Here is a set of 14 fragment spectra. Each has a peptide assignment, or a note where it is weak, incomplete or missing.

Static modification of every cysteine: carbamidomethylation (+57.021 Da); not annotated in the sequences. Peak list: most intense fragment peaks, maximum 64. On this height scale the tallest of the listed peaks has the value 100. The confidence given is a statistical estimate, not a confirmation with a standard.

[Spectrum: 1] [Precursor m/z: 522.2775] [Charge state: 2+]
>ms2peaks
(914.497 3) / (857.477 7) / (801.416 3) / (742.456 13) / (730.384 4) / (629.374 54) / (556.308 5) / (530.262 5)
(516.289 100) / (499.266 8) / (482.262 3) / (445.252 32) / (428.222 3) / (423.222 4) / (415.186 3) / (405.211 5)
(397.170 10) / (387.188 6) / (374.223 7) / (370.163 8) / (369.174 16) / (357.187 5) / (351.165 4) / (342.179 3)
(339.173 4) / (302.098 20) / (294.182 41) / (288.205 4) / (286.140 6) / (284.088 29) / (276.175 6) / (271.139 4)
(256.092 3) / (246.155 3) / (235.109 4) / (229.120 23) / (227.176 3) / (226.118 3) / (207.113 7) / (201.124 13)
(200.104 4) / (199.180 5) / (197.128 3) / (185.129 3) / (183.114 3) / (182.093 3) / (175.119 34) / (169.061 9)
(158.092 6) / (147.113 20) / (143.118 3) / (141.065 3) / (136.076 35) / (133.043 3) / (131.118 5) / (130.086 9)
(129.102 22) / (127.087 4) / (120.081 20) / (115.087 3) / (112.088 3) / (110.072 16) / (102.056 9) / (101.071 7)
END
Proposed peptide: EGDLLAAQAR
Confidence: almost certain
Calculated mass: 1042.5407 Da; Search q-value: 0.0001
Identified fragments: y1 (175.119), y2 (246.155), y4 (445.252), y5 (516.289), y6 (629.374), y7 (742.456), y8 (857.477), y9 (914.497), b3 (302.098), b4 (415.186), y1-NH3 (158.092), y3-NH3 (357.187), y4-NH3 (428.222), y5-NH3 (499.266), b2-H2O (169.061), b3-H2O (284.088), b4-H2O (397.170), a1 (102.056), a4 (387.188), LA internal (185.129), LL-CO internal (199.180), AQ internal (200.104), DL-CO internal (201.124), LL internal (227.176), DL internal (229.120), AAQ internal (271.139), GDL internal (286.140), AAQA internal (342.179), immonium Q (101.071), immonium R-NH3 (112.088)

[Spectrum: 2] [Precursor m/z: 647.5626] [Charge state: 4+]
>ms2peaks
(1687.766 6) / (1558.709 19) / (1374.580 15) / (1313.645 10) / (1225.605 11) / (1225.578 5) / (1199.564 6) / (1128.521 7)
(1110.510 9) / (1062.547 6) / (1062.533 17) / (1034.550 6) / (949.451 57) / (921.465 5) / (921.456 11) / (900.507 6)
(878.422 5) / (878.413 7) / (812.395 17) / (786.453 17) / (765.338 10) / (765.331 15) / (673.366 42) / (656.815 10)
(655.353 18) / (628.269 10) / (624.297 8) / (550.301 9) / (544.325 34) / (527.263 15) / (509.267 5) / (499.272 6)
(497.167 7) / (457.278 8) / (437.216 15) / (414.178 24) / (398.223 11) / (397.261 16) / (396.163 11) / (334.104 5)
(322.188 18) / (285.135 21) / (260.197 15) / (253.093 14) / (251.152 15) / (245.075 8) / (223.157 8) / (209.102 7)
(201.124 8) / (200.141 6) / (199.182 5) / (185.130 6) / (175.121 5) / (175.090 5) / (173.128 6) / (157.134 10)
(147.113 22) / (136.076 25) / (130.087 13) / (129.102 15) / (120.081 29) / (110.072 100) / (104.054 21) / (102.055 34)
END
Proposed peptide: IAHDIFDHIYSMDENLEFHIK
Confidence: almost certain
Calculated mass: 2586.2213 Da; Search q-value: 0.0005
Identified fragments: y1 (147.113), y2 (260.197), y3 (397.261), y4 (544.325), y5 (673.366), y6 (786.453), y7 (900.507), b2 (185.130), b3 (322.188), b4 (437.216), b5 (550.301), b7 (812.395), b8 (949.451), b9 (1062.533), b10 (1225.605), b11^2 (656.815), b13 (1558.709), b14 (1687.766), y1-H2O (129.102), y1-NH3 (130.087), y5-H2O (655.353), a2 (157.134), a8 (921.456), a9 (1034.550), AH internal (209.102), HI-CO internal (223.157), DE internal (245.075), HI internal (251.152), HD internal (253.093), FH internal (285.135), EFH internal (414.178), LEFH internal (527.263), immonium E (102.055), immonium M (104.054), immonium H (110.072), immonium F (120.081), immonium Y (136.076)

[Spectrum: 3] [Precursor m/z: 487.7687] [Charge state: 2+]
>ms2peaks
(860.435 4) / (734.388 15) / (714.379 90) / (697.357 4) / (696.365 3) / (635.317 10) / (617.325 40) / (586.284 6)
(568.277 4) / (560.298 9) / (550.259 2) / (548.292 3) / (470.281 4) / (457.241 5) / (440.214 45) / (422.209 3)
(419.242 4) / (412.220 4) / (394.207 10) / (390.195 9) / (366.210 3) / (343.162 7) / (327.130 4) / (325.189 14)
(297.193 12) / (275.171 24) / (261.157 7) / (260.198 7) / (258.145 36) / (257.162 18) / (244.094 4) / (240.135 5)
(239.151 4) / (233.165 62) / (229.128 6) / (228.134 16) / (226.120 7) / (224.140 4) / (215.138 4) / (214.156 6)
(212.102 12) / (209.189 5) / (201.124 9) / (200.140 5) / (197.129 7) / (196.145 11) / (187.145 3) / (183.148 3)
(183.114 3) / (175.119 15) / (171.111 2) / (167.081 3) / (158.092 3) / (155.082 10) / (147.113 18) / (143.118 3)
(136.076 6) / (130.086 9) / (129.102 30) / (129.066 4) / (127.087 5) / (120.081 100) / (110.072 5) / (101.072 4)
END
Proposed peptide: LFPGGLDQK
Confidence: almost certain
Calculated mass: 973.5233 Da; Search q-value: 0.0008
Identified fragments: y1 (147.113), y2 (275.171), y3 (390.195), y5 (560.298), y6 (617.325), y7 (714.379), b2 (261.157), y1-H2O (129.102), y1-NH3 (130.086), y2-H2O (257.162), y2-NH3 (258.145), y7-H2O (696.365), y7-NH3 (697.357), a2 (233.165), PG-CO internal (127.087), GL-CO internal (143.118), PG internal (155.082), GL internal (171.111), PGG internal (212.102), GGL internal (228.134), DQ internal (244.094), PGGL internal (325.189), GGLD internal (343.162), PGGLD internal (440.214), immonium Q (101.072), immonium F (120.081)

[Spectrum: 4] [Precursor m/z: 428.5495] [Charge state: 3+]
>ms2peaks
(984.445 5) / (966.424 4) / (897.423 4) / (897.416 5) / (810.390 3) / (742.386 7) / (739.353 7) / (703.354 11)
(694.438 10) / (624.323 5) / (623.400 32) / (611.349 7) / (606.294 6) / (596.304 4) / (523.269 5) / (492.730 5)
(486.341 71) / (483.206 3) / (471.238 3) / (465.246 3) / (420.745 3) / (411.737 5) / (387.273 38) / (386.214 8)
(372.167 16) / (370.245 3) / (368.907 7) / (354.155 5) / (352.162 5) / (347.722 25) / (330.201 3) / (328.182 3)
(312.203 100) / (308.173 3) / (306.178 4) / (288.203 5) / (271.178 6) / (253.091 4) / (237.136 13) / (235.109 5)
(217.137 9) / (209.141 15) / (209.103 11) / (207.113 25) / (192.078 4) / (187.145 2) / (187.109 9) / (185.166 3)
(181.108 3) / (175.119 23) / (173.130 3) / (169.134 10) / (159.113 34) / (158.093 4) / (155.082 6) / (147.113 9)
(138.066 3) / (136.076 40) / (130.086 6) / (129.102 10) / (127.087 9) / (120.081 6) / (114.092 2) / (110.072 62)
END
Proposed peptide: SVISSADTHGGPR
Confidence: almost certain
Calculated mass: 1282.6266 Da; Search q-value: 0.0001
Identified fragments: y1 (175.119), y4 (386.214), y5 (523.269), y6 (624.323), y7 (739.353), y8 (810.390), y9 (897.416), y10 (984.445), y10^2 (492.730), b2 (187.109), y1-NH3 (158.093), y10-H2O (966.424), a2 (159.113), immonium H (110.072)

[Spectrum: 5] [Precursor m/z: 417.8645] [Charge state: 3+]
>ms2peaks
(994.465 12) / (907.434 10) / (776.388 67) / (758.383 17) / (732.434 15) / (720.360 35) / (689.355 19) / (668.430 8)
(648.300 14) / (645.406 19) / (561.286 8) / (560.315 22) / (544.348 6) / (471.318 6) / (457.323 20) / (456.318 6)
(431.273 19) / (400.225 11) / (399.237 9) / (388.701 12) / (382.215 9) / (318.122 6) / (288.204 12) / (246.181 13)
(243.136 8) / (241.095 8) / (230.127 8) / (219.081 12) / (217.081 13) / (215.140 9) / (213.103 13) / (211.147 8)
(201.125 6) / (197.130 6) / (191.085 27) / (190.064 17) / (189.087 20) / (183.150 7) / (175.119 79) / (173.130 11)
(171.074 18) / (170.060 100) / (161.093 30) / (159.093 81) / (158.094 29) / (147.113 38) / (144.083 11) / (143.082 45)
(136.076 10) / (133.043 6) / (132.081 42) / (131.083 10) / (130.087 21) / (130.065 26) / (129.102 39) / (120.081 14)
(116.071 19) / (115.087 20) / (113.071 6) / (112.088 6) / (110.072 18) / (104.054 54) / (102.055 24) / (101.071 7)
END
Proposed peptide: WASMSEEQRK
Confidence: almost certain
Calculated mass: 1250.5714 Da; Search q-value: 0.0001
Identified fragments: y1 (147.113), y3 (431.273), y4 (560.315), y5 (689.355), y6 (776.388), y6^2 (388.701), y7 (907.434), y8 (994.465), y1-H2O (129.102), y1-NH3 (130.087), y6-H2O (758.383), a2 (230.127), immonium Q (101.071), immonium E (102.055), immonium M (104.054), immonium R-NH3 (112.088), immonium W (159.093)

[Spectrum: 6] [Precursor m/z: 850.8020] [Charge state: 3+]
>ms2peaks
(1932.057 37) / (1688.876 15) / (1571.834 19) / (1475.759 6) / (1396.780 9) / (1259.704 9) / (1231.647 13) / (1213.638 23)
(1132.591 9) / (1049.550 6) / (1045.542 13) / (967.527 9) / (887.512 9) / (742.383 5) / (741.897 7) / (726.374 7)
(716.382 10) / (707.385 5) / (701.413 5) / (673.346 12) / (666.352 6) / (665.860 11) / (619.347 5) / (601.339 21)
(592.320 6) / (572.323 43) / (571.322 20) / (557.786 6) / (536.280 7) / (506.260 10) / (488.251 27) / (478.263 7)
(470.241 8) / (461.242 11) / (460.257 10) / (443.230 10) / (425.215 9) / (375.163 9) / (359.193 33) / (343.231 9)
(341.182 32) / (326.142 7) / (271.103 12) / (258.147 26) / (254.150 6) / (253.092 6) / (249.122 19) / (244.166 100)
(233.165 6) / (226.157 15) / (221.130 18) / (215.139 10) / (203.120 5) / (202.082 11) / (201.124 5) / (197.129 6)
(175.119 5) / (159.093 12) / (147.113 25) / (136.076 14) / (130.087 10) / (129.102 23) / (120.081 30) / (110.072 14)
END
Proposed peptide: SGLTFLPTLSHHTSALSVVTSAVPK
Confidence: highly likely
Calculated mass: 2549.3853 Da; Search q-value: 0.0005
Identified fragments: y1 (147.113), y2 (244.166), y3 (343.231), y7 (701.413), y9 (887.512), y13 (1259.704), y14 (1396.780), y19 (1932.057), b3 (258.147), b4 (359.193), b5 (506.260), b6 (619.347), y1-H2O (129.102), y1-NH3 (130.087), y2-H2O (226.157), y12-NH3^2 (571.322), b4-H2O (341.182), b5-H2O (488.251), b6-H2O (601.339), a5 (478.263), VP internal (197.129), LS internal (201.124), LT internal (215.139), TF-CO internal (221.130), TF internal (249.122), PTLSH internal (536.280), PTLSHH internal (673.346), immonium H (110.072), immonium F (120.081)

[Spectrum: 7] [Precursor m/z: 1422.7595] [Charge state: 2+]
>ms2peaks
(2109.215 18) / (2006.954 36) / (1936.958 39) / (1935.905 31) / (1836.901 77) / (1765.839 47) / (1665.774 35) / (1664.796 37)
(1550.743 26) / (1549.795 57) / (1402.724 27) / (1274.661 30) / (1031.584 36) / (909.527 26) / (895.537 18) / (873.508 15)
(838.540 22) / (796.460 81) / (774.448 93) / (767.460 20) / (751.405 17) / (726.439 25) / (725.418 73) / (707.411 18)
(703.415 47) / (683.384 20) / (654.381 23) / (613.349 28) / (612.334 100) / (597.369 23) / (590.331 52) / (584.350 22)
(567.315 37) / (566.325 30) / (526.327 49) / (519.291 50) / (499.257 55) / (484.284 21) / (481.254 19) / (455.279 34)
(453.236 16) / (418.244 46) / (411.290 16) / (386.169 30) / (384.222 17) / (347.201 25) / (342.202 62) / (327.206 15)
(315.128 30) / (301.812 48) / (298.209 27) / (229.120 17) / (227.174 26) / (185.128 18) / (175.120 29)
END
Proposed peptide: IAAQDLLLAVATDFQNESAVALATAATR
Confidence: almost certain
Calculated mass: 2843.5029 Da; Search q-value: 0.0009
Identified fragments: y1 (175.120), y3 (347.201), y4 (418.244), y5 (519.291), y6 (590.331), y7 (703.415), y8 (774.448), y9 (873.508), y11 (1031.584), y13 (1274.661), y14 (1402.724), y15 (1549.795), y16 (1664.796), y17 (1765.839), y18 (1836.901), b2 (185.128), b4 (384.222), b5 (499.257), b6 (612.334), b7 (725.418), b9 (909.527), b7-H2O (707.411), LL internal (227.174), DL internal (229.120), AQD internal (315.128), DLL internal (342.202), AAQD internal (386.169)

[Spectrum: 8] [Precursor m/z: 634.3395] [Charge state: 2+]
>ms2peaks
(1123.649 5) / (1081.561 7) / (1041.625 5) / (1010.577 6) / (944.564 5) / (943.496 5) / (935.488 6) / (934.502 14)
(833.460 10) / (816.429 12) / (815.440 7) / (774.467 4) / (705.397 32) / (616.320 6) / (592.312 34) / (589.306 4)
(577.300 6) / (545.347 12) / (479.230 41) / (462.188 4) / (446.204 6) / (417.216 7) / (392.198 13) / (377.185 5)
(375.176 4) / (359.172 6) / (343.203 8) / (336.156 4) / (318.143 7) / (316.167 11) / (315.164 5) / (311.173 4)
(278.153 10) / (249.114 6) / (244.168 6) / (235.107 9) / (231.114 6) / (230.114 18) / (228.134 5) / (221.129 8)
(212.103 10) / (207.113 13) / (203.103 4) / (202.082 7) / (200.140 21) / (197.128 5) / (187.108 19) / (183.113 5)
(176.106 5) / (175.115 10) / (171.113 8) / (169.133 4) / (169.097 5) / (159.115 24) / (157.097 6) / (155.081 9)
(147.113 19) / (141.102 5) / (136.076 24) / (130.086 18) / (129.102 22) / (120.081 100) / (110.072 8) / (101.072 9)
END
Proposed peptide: VSFTQIISNMK
Confidence: almost certain
Calculated mass: 1266.6642 Da; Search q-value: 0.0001
Identified fragments: y1 (147.113), y2 (278.153), y3 (392.198), y4 (479.230), y5 (592.312), y6 (705.397), y7 (833.460), y8 (934.502), y9 (1081.561), b2 (187.108), y1-H2O (129.102), y1-NH3 (130.086), y3-NH3 (375.176), y7-H2O (815.440), y7-NH3 (816.429), b2-H2O (169.097), b3-H2O (316.167), b4-H2O (417.216), a2 (159.115), SN internal (202.082), SF-CO internal (207.113), TQ-H2O internal (212.103), TQ internal (230.114), SF internal (235.107), ISN internal (315.164), SFT-H2O internal (318.143), SFT internal (336.156), ISNM internal (446.204), immonium Q (101.072), immonium F (120.081)

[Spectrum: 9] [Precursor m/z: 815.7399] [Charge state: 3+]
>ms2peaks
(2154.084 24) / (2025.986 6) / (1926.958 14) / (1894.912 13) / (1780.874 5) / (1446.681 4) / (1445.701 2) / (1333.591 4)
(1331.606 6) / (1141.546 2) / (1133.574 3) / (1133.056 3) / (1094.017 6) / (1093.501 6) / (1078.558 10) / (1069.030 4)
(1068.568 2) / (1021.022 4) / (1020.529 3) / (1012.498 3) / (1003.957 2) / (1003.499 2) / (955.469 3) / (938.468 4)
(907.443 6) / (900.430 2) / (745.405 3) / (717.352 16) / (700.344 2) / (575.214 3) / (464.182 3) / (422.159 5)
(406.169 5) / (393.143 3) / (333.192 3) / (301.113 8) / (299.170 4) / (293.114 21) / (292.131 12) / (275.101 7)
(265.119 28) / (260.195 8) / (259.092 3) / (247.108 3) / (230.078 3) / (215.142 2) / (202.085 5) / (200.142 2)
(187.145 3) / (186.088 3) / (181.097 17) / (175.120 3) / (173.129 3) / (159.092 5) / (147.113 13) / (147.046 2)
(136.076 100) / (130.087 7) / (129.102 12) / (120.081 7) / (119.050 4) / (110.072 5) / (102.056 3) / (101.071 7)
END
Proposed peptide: YQNLLNEFSRLEERYDDLK
Confidence: highly likely
Calculated mass: 2444.1972 Da; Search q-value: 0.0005
Identified fragments: y1 (147.113), y2 (260.195), y7 (938.468), y14^2 (907.443), y15 (1926.958), y16^2 (1020.529), y17 (2154.084), b2 (292.131), b3 (406.169), b17^2 (1093.501), y1-H2O (129.102), y1-NH3 (130.087), y15-NH3^2 (955.469), y17-NH3^2 (1069.030), y18-NH3^2 (1133.056), b2-NH3 (275.101), b18-NH3^2 (1141.546), EE internal (259.092), immonium Q (101.071), immonium E (102.056), immonium F (120.081), immonium Y (136.076), y16^2 isotope (1021.022)

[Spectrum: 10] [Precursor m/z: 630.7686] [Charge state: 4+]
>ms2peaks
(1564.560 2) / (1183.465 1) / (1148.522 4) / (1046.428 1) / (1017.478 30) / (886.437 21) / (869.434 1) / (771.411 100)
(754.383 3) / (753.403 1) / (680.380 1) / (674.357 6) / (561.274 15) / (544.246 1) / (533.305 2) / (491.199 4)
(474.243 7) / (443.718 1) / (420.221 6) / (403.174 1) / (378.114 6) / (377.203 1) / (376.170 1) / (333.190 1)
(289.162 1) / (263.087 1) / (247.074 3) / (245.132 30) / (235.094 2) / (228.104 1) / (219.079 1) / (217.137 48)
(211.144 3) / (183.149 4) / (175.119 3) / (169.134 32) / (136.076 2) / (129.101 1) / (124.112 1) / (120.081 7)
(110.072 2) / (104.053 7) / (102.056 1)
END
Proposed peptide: RMDYYDSDHHEDFEFISGTR
Confidence: highly likely
Calculated mass: 2519.0448 Da; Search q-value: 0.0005
Identified fragments: y1 (175.119), y3 (333.190), y4 (420.221), y5 (533.305), y6 (680.380), b3 (403.174), b9 (1183.465), b12 (1564.560), immonium E (102.056), immonium M (104.053), immonium H (110.072), immonium F (120.081), immonium Y (136.076)

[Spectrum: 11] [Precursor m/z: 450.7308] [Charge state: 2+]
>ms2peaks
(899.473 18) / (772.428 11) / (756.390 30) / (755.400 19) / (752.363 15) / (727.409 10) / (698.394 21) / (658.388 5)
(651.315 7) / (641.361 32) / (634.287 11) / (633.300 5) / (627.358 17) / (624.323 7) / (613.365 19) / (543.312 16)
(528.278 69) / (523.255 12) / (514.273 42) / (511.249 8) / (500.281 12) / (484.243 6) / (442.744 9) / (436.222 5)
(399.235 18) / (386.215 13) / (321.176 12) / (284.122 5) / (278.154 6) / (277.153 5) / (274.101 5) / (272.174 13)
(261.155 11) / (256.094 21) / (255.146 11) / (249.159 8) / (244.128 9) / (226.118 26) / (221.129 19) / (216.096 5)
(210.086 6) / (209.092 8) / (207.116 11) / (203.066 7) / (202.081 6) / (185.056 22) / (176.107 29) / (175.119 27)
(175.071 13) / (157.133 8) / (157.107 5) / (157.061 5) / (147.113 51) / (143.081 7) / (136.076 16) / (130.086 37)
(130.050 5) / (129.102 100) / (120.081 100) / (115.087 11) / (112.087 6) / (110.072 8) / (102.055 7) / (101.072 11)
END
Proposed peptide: DSAIQNPR
Confidence: almost certain
Calculated mass: 899.4461 Da; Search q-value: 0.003
Identified fragments: y1 (175.119), y2 (272.174), y3 (386.215), y4 (514.273), y5 (627.358), y6 (698.394), b2 (203.066), b3 (274.101), y1-H2O (157.107), y2-NH3 (255.146), b2-H2O (185.056), b3-H2O (256.094), a2 (175.071), immonium Q (101.072), immonium R-NH3 (112.087)

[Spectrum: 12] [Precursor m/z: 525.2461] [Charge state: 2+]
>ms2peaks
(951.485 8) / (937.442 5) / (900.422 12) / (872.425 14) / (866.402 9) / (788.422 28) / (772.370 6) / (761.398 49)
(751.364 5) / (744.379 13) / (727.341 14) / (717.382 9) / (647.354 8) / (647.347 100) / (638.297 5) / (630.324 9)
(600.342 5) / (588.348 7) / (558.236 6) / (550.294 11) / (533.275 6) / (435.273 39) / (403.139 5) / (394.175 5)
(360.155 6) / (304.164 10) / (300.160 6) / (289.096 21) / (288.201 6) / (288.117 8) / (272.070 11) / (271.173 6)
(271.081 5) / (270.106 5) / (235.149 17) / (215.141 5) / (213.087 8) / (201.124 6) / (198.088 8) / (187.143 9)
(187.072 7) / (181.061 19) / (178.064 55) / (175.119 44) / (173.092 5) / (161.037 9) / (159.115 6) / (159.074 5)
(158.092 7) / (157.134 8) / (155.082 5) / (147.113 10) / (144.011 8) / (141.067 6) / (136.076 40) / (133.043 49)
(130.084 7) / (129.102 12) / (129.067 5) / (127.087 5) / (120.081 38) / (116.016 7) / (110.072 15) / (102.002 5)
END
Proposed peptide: CQNPDFLR
Confidence: almost certain
Calculated mass: 1048.4760 Da; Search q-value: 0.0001
Identified fragments: y1 (175.119), y2 (288.201), y3 (435.273), y4 (550.294), y5 (647.354), y6 (761.398), b2 (289.096), b3 (403.139), y1-NH3 (158.092), y2-NH3 (271.173), y4-NH3 (533.275), y5-NH3 (630.324), y6-NH3 (744.379), y7-NH3 (872.425), b2-H2O (271.081), b2-NH3 (272.070), a1 (133.043), PDF internal (360.155), immonium F (120.081)

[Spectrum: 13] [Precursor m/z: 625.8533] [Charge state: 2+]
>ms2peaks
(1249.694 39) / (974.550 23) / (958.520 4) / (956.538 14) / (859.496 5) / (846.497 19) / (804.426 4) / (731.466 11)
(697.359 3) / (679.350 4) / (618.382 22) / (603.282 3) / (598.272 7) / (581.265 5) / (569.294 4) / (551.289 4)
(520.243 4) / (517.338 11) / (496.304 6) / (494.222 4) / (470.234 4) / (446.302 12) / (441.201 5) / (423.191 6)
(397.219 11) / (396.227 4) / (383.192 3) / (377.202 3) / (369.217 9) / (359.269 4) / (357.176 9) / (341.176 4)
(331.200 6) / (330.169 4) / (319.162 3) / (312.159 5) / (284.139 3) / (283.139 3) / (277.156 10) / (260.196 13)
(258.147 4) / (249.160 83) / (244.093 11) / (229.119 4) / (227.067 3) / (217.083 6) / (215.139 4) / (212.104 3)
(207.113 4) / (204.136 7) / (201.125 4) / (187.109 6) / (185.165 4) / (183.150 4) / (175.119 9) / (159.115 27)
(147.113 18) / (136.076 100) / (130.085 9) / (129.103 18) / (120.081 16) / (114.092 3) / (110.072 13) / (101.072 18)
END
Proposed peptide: KDFLETTGVLK
Confidence: more likely than not
Next best: KDFELTTGVLK - less likely
These differ by one swap of neighbours.
Identified fragments, assuming the first: y1 (147.113), y2 (260.196), y3 (359.269), y5 (517.338), y6 (618.382), y1-H2O (129.103), y1-NH3 (130.085), immonium F (120.081)

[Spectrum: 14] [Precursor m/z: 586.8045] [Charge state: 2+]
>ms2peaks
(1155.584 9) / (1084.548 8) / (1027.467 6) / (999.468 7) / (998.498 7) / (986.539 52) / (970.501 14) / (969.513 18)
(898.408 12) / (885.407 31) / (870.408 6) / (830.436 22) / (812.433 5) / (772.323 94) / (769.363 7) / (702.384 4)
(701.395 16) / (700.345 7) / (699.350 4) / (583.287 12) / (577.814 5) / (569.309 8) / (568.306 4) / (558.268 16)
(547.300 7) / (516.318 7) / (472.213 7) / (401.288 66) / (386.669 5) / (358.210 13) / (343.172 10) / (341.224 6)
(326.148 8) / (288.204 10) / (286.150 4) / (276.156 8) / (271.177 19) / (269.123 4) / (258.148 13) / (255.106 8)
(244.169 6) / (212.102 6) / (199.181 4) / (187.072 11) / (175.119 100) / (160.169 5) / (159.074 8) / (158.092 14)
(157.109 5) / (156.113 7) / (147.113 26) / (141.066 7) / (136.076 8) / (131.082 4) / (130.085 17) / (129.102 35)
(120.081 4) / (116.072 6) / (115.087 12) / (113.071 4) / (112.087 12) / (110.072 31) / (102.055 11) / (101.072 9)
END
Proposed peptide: ADRENADIIR
Confidence: almost certain
Calculated mass: 1171.5945 Da; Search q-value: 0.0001
Identified fragments: y1 (175.119), y2 (288.204), y3 (401.288), y4 (516.318), y6 (701.395), y7 (830.436), y8 (986.539), b2 (187.072), b3 (343.172), b4 (472.213), b7 (772.323), b7^2 (386.669), b8 (885.407), b9 (998.498), y1-H2O (157.109), y1-NH3 (158.092), y2-NH3 (271.177), y7-H2O (812.433), y8-NH3 (969.513), y9-NH3 (1084.548), b3-NH3 (326.148), a2 (159.074), a9 (970.501), RE internal (286.150), immonium E (102.055), immonium R-NH3 (112.087)

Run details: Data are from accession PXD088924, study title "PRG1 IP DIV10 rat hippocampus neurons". Species sampled: Rattus norvegicus. Protease for the digest: trypsin. The mass spectrometer used for acquisition was Q Exactive HF-X. Fragments with a clear isotope pattern were recalculated as singly charged ions.